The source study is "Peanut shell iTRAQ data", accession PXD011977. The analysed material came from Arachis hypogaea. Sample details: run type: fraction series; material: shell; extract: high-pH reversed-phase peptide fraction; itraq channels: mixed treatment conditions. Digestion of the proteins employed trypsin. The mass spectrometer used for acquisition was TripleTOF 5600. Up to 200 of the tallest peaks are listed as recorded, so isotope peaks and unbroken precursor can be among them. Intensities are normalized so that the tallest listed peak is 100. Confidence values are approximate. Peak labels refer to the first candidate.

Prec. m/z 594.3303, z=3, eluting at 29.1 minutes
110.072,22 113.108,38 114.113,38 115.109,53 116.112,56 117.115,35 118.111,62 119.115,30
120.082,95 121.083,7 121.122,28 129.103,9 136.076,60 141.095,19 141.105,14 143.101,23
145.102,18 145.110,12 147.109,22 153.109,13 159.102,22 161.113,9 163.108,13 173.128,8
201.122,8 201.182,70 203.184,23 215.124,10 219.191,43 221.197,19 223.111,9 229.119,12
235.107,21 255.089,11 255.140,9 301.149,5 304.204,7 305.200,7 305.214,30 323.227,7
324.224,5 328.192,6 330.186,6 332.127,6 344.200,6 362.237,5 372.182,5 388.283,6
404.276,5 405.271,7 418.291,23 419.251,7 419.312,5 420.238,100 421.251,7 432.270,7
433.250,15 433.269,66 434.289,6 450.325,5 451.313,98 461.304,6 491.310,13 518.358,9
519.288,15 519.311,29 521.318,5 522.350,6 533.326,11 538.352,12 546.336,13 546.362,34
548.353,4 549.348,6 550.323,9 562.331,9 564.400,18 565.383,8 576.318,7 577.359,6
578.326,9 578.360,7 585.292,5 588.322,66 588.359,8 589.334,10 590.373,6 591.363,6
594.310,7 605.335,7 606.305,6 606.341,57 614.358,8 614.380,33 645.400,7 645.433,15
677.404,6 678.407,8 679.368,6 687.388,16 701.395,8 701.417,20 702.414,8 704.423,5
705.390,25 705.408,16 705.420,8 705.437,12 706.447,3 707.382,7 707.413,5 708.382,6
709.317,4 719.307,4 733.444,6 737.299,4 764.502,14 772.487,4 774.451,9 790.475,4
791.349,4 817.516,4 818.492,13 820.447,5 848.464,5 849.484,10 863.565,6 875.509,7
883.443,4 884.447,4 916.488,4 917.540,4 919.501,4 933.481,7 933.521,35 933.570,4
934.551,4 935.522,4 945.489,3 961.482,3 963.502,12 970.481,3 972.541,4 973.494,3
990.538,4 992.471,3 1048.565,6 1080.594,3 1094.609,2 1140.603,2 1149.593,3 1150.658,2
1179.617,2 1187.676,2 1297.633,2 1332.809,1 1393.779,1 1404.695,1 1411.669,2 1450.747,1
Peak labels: 113.11 tag reporter; 114.11 tag reporter; 115.11 tag reporter; 116.11 tag reporter; 117.12 tag reporter; 118.11 tag reporter; 119.12 tag reporter; 121.12 tag reporter; 136.08 immonium Y; 305.21 cleaved tag; 420.24 b1; 434.29 y1-NH3; 451.31 y1; 491.31 a2; 519.31 b2; 588.32 precursor-H2O^3; 606.34 b3; 614.38 y2; 687.39 b4-H2O; 701.42 y3; 705.41 b4; 818.49 b5; 933.52 b6; 945.49 y5-H2O; 963.50 y5; 1080.59 b7; 1149.59 b8-H2O
Match: [+304.2054]-DVSVLDFSYK[+304.2054], high, 99%
Modified residues: an iTRAQ 8-plex tag on the N-terminus and an iTRAQ 8-plex tag on K10
Calculated mass: 1779.9868 Da
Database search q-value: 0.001
Precursor neutral mass: 1779.969 Da